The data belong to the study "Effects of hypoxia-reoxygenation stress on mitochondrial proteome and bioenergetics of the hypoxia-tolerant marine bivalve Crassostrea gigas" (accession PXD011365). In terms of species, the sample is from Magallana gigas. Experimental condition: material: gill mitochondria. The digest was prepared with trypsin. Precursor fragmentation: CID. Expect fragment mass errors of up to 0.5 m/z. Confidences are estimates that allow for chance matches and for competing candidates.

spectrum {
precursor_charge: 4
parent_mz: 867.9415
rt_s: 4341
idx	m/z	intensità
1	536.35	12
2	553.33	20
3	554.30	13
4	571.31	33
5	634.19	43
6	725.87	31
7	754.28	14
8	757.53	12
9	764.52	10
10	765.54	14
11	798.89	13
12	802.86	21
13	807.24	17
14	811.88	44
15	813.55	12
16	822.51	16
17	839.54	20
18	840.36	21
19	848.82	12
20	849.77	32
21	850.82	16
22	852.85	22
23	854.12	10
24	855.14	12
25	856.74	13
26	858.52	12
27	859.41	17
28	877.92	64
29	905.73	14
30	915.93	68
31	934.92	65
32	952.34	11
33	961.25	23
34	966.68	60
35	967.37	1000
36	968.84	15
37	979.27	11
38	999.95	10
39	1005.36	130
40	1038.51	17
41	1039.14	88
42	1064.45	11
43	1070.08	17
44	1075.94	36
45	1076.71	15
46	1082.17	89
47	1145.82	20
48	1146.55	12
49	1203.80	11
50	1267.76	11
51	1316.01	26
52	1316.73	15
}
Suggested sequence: IIETNPGNPQDYGLFLADEDPKKGVWLEPGR [firm]
Mods: none
Calculated monoisotopic mass: 3467.7361 Da
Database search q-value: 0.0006
Precursor neutral mass: 3467.737 Da
Order taken from the database: I1-N8, P9-D11, Y12-D20, P21-R31
What each peak is:
- 634.19: y(11)(2+)
- 1316.01: y(23)(2+)
- 1145.82: y(20)(2+)